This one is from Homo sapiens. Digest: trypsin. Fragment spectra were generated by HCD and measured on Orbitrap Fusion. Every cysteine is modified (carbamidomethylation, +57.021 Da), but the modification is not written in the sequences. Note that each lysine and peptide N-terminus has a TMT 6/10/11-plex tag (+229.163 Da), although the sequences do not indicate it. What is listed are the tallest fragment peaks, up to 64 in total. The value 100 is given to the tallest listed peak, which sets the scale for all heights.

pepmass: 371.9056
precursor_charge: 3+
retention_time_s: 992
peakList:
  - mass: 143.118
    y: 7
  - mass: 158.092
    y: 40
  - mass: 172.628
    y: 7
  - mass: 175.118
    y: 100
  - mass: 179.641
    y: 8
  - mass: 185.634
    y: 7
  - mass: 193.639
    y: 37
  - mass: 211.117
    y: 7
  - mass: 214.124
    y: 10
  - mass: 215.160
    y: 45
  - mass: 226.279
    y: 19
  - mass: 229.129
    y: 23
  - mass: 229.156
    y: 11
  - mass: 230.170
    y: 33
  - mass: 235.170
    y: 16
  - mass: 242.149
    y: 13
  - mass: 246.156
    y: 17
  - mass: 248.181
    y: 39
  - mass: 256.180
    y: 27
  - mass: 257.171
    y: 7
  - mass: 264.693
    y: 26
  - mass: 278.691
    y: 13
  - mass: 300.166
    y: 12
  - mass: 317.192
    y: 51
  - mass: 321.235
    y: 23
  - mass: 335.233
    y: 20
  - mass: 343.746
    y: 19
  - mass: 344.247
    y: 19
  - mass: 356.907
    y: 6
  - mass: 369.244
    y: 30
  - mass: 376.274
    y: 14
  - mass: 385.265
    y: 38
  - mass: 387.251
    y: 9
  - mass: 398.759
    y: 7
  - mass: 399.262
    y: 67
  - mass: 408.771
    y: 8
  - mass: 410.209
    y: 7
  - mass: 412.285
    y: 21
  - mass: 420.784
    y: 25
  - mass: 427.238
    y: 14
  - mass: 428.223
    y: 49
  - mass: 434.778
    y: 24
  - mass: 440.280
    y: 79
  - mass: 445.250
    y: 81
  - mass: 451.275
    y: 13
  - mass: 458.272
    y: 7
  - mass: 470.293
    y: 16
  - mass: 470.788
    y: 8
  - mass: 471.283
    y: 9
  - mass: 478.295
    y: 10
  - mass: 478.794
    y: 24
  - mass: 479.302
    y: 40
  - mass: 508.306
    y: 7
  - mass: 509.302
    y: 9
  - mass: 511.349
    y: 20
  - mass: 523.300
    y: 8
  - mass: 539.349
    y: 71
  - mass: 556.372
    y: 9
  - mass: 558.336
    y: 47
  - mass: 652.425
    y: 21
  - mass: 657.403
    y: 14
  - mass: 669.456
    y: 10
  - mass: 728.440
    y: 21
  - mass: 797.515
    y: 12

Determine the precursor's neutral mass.
The value is 1112.695 Da, the product of (m/z − 1.00728) and 3.

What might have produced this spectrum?
RAVLQAAR (high)

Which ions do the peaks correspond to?
158.092 [y1-NH3] | 175.118 [y1] | 193.639 [b1 2+] | 229.129 [y2-NH3] | 229.156 [b2 2+] | 230.170 [cleaved tag] | 242.149 [internal LQ] | 246.156 [y2] | 278.691 [b3 2+] | 300.166 [y3-NH3] | 317.192 [y3] | 335.233 [b4 2+] | 399.262 [b5 2+] | 427.238 [y4-H2O] | 428.223 [y4-NH3] | 434.778 [b6 2+] | 440.280 [b2-NH3] | 445.250 [y4] | 470.293 [b7 2+] | 539.349 [b3-NH3] | 556.372 [b3] | 558.336 [y5] | 652.425 [b4-NH3] | 657.403 [y6] | 669.456 [b4] | 728.440 [y7] | 797.515 [b5]

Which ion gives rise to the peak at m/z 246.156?
At m/z 246.156: y2, corresponding to the last 2 residues (AR), charge 1+.

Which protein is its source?
Hypoxia up-regulated protein 1 (HYOU1, Q9Y4L1), residues 186 to 193.

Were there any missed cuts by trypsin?
1 altogether: after R1.